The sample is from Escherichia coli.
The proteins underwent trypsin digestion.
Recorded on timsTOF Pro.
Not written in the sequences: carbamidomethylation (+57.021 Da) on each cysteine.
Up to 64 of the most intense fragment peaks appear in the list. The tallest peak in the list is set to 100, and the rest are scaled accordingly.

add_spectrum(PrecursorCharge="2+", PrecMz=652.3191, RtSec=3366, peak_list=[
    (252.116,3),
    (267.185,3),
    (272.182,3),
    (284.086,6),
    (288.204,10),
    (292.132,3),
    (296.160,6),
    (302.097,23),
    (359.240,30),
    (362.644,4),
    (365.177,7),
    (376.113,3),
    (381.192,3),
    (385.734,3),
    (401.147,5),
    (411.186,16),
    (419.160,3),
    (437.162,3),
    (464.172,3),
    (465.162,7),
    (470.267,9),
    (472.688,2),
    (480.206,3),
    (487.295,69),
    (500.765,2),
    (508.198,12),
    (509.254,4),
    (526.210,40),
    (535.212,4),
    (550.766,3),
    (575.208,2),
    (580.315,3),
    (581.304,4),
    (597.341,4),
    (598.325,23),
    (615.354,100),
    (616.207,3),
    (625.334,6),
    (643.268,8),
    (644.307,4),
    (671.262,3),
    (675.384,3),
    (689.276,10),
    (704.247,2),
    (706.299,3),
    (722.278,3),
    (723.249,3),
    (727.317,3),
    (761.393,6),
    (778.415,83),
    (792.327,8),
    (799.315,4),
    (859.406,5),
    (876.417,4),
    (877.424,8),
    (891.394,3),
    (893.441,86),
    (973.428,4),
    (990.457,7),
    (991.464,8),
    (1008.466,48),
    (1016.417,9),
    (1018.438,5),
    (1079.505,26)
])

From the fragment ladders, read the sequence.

From precursor m/z 652.3191 and charge 2+, the neutral mass comes to 1302.624 Da.

y ladder as read from the C-terminus, with water plus a proton (19.018) as the base:
y2 288.204: +269.186 = a gap (could be L/I + R, in either order)
y3 359.240: +71.036 = A
y4 487.295: +128.055 = Q
y5 615.354: +128.059 = Q
y6 778.415: +163.061 = Y
y7 893.441: +115.026 = D
y8 1008.466: +115.025 = D
y9 1079.505: +71.039 = A
From the final y ion to the full peptide (MH+): 224.13 = a gap, not read here

In the b series, reading runs from the N-terminus and begins at a proton (1.007):
b(n) 296.160: +295.153 = a gap, not read here
b(n) 411.186: +115.026 = D
b(n) 526.210: +115.024 = D
b(n) 689.276: +163.066 = Y
b(n) 1016.417: +327.141 = a gap, not read here
Interval from the last b ion to the full peptide (MH+ less H2O): 269.20 = a gap (could be L/I + R, in either order)

Partial sequence: {224.13}ADDYQQA{269.186}.

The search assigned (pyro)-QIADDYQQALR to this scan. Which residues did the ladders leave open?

(pyro)-QI accounts for the 224.13 gap (calc. 224.116).
LR accounts for the 269.186 gap (calc. 269.185).
The peptide's calculated mass is 1302.620 Da.

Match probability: 0.99
Interpreted peaks: y2 at 288.204; b3 at 296.160; internal-ADD at 302.097; y3 at 359.240; y6-NH3^2 at 381.192; b4 at 411.186; internal-ADDY at 465.162; y4-NH3 at 470.267; y4 at 487.295; b5-H2O at 508.198; b5 at 526.210; internal-DYQQ at 535.212; y5-NH3 at 598.325; y5 at 615.354; b6-H2O at 671.262; b6 at 689.276; y6-NH3 at 761.393; y6 at 778.415; b7-H2O at 799.315; y7-NH3 at 876.417; y7 at 893.441; y8-H2O at 990.457; y8-H2O+i at 991.464; y8 at 1008.466; b9 at 1016.417; y9 at 1079.505